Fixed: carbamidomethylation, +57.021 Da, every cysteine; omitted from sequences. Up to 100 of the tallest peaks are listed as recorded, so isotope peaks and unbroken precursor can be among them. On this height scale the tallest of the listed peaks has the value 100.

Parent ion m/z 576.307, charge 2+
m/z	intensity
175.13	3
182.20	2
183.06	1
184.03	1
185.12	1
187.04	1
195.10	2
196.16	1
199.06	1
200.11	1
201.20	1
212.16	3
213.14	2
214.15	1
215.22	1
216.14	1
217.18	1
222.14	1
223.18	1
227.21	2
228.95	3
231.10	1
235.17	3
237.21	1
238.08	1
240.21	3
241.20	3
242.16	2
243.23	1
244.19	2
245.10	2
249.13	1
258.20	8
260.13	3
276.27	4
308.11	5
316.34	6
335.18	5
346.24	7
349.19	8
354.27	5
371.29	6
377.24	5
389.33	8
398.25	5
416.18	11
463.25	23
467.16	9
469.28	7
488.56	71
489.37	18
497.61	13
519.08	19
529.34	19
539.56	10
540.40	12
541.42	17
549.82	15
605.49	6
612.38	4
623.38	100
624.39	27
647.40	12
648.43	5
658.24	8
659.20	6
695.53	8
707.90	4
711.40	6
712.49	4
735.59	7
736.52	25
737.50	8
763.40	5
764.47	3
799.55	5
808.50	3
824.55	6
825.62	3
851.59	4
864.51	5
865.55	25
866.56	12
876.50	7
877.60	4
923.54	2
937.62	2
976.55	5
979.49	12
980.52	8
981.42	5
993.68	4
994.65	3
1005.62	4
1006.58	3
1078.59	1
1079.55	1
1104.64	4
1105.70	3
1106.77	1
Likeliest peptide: SAQELPHIEK, very high
PTMs: none | Monoisotopic mass: 1150.5982 Da | Bonds covered: 7 of 9 | Stretches of unproven order: S1-A2, P6-H7
Identified fragments: 276.27 is y2 | 389.33 is y3 | 623.38 is y5 | 736.52 is y6 | 865.55 is y7 | 993.68 is y8 | 497.61 is y8 2+ | 416.18 is b4 | 529.34 is b5 | 763.40 is b7 | 876.50 is b8 | 1005.62 is b9 | 258.20 is y2-H2O | 371.29 is y3-H2O | 605.49 is y5-H2O | 976.55 is y8-NH3 | 488.56 is y8-H2O 2+ | 398.25 is b4-H2O | 624.39 is y5 13C | 737.50 is y6 13C | 764.47 is b7 13C | 866.56 is y7 13C | 877.60 is b8 13C | 994.65 is y8 13C | 1006.58 is b9 13C

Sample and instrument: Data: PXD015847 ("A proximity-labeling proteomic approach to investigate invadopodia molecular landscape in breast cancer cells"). Taxon: Homo sapiens. Recorded for this sample: strain: MDA-MB-231; material: cells; extract: avidin pulldown of biotinylated proteins. Peptides were generated by digestion with trypsin. Which instrument? LTQ Orbitrap Velos. Low-resolution MS/MS; allow 0.5 m/z on fragment masses.